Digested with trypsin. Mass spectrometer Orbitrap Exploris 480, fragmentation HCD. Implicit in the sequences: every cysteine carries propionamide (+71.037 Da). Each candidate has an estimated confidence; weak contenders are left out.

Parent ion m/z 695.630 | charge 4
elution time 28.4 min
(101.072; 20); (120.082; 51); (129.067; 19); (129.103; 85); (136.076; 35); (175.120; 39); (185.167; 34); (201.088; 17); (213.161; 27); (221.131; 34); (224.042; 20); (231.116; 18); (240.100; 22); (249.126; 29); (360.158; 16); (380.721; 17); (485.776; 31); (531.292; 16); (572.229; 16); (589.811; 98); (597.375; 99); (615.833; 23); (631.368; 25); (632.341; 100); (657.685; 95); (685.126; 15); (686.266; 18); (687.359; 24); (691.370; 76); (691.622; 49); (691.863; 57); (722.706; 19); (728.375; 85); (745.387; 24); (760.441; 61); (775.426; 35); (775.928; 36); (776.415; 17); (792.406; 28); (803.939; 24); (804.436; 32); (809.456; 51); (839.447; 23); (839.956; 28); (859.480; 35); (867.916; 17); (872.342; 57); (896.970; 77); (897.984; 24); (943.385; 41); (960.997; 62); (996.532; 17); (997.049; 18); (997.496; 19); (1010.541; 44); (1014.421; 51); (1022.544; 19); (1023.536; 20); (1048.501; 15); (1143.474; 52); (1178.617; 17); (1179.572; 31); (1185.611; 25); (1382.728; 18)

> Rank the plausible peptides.
#1 LVRIDPDGERVLADGADQVKTEVQR: 99%

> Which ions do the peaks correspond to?
175.120: y1
531.292: y4
632.341: y5
760.441: y6
380.721: y6²⁺
615.833: y11²⁺
657.685: y18³⁺
728.375: y20³⁺
213.161: b2
597.375: b5
809.456: b7
775.426: b14²⁺
803.939: b15²⁺
839.447: b16²⁺
896.970: b17²⁺
960.997: b18²⁺
1010.541: b19²⁺
485.776: y8-NH3²⁺
185.167: a2
691.370: p-NH3⁴⁺
129.067: int(GA)
101.072: imm(Q)
691.622: p-NH3⁴⁺ isotope
775.928: b14²⁺ isotope
804.436: b15²⁺ isotope
839.956: b16²⁺ isotope

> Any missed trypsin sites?
Yes: after R3, R10 and K20 (3 in all).

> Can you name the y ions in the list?
y1, y4, y5, y6, y11, y18 and y20.